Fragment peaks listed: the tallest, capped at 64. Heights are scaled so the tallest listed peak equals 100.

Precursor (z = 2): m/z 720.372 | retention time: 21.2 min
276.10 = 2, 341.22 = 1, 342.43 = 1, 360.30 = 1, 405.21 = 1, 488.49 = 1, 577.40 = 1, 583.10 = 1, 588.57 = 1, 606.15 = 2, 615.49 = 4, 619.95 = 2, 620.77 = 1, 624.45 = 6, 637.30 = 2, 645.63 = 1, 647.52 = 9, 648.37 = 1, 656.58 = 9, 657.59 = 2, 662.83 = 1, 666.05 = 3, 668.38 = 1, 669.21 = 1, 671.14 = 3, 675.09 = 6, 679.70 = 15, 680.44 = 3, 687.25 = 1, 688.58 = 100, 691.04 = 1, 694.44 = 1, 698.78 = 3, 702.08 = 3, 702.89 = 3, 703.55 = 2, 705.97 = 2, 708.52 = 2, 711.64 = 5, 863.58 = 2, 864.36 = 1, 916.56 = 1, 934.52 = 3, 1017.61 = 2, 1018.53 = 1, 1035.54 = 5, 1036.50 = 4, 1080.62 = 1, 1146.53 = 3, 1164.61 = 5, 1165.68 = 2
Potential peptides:
1. M(+15.99)KETAENFLGRK (0.99)
Mods: oxidation on M1
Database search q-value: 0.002
Protein: Heat shock 70 kDa protein, mitochondrial, putative (Tb06.4F7.750, Q585X3)
Location: 148-159
Organism: Trypanosoma brucei
Observed mass: 1438.729 Da
Order not shown by the fragments: M1-K2, E6-K12
Peak annotations:
276.10 = 2 none, 341.22 = 1 none, 342.43 = 1 none, 360.30 = 1 none, 405.21 = 1 none, 488.49 = 1 none, 577.40 = 1 none, 583.10 = 1 none, 588.57 = 1 none, 606.15 = 2 none, 615.49 = 4 none, 619.95 = 2 none, 620.77 = 1 none, 624.45 = 6 none, 637.30 = 2 none, 645.63 = 1 none, 647.52 = 9 none, 648.37 = 1 none, 656.58 = 9 none, 657.59 = 2 none, 662.83 = 1 none, 666.05 = 3 none, 668.38 = 1 none, 669.21 = 1 none, 671.14 = 3 none, 675.09 = 6 none, 679.70 = 15 none, 680.44 = 3 none, 687.25 = 1 none, 688.58 = 100 none, 691.04 = 1 none, 694.44 = 1 none, 698.78 = 3 none, 702.08 = 3 none, 702.89 = 3 none, 703.55 = 2 none, 705.97 = 2 none, 708.52 = 2 none, 711.64 = 5 none, 863.58 = 2 y7, 864.36 = 1 none, 916.56 = 1 none, 934.52 = 3 y8, 1017.61 = 2 y9-H2O, 1018.53 = 1 none, 1035.54 = 5 y9, 1036.50 = 4 y9 13C, 1080.62 = 1 none, 1146.53 = 3 y10-H2O, 1164.61 = 5 y10, 1165.68 = 2 y10 13C

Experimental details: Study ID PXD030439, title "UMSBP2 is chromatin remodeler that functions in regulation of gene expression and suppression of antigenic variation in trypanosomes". The sample originates from Trypanosoma brucei. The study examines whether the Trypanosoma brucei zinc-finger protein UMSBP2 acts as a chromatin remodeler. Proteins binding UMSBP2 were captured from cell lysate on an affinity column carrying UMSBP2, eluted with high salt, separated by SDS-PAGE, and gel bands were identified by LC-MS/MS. Conditions of this sample: material: cell lysate; treatment: affinity pull-down with TbUMSBP2 bait; extract: high-salt eluate, SDS-PAGE gel band, tryptic digest. Protease: trypsin. Recorded with CID fragmentation (instrument: LTQ Orbitrap). Fragment masses are of low resolution, good to about 0.5 m/z.